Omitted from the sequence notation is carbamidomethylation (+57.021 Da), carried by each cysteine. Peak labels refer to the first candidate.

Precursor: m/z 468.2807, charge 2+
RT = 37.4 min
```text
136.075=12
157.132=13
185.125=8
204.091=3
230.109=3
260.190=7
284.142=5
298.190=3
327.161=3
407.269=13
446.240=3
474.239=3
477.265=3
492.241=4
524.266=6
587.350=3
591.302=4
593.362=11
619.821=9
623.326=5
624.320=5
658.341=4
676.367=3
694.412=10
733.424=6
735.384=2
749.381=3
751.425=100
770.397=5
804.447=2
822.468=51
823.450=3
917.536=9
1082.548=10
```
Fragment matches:
y3 +FLK	407.269
y5 +SV	593.362
y6 +T	694.412
y7 +G	751.425
y8 +A	822.468
b2 +LA	185.125
b7	676.367
y7-H2O	733.424
y8-H2O	804.447
b7-H2O	658.341
a2	157.132
Putative peptide: LAGTSVFLK
ID confidence: 0.99
Modifications: none | Molecular formula: C44H74N10O12 | Calculated monoisotopic mass: 934.5488 Da | Mass error: -2.1 ppm | Share of listed intensity explained: 66% | Cleavages seen: 6 of 8 | Protein match: L-serine dehydratase/L-threonine deaminase (Sds, Q8VBT2) | Species: Mus musculus | Neutral mass: 934.547 Da

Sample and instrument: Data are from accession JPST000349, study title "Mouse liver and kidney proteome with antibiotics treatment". The biological material was derived from Mus musculus. The sample: material: liver. The proteins underwent trypsin digestion. MS/MS acquired on TripleTOF 5600.